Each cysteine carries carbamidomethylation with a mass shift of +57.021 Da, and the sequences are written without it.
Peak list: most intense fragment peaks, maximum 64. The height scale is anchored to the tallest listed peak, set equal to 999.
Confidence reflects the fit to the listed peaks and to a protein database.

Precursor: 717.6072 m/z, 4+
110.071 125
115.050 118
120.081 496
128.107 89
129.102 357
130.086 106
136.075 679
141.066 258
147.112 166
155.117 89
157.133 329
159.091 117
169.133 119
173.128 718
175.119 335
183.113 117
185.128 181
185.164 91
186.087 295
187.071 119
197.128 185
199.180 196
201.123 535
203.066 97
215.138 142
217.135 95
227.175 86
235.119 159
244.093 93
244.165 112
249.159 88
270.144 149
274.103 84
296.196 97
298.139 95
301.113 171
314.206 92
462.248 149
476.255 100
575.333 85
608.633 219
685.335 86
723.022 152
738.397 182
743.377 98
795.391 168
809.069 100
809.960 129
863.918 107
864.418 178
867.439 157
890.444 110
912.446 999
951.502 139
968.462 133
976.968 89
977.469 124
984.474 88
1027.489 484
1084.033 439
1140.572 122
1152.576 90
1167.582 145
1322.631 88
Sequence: GGADSLSILTEPHFFQGDKEYLGMVR, 99%
Mass error: +1.3 ppm
Share of listed intensity explained: 73%
Backbone bonds with an ion: 16 of 25
Order not fixed by the main ion series: S5-S7, F14-Q16, G17-K19, G23-V25
Marked peaks: 110.071 is H immonium, 115.050 is b_2, 120.081 is F immonium, 136.075 is Y immonium, 173.128 is int SL-CO, 175.119 is y_1, 183.113 is int SL-H2O, 186.087 is b_3, 187.071 is int AD, 197.128 is int LT-H2O, 199.180 is int IL-CO, 201.123 is int SL, 203.066 is int DS, 215.138 is int LT, 227.175 is int IL, 235.119 is int PH, 244.093 is int GAD, 274.103 is int ADS, 296.196 is int LSI-H2O, 301.113 is b_4, 314.206 is int LSI, 462.248 is y_4, 575.333 is y_5, 608.633 is y_15+++, 685.335 is y_17+++, 723.022 is y_18+++, 738.397 is y_6, 795.391 is y_13++, 863.918 is y_14++, 864.418 is y_14++ M+1, 867.439 is y_7, 912.446 is y_15++, 968.462 is y_16-NH3++, 976.968 is y_16++, 977.469 is y_16++ M+1, 1027.489 is y_17++, 1084.033 is y_18++, 1140.572 is y_19++, 1167.582 is y_10

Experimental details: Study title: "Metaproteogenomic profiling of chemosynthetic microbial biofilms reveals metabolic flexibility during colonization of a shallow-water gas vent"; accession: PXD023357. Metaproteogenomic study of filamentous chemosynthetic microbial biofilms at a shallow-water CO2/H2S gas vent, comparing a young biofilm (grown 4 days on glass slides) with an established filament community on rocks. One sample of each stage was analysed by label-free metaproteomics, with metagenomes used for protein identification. Experimental condition: organism: microbial mat metagenome (Epsilon- and Gammaproteobacteria); material: filamentous microbial biofilm; setting: shallow-water marine gas vent, about 3 m depth; extract: total protein, Laemmli buffer and urea, in-gel trypsin digest; method: label-free nanoLC-MS/MS, C18, Q Exactive HF, data-dependent acquisition. Proteins were proteolysed with trypsin.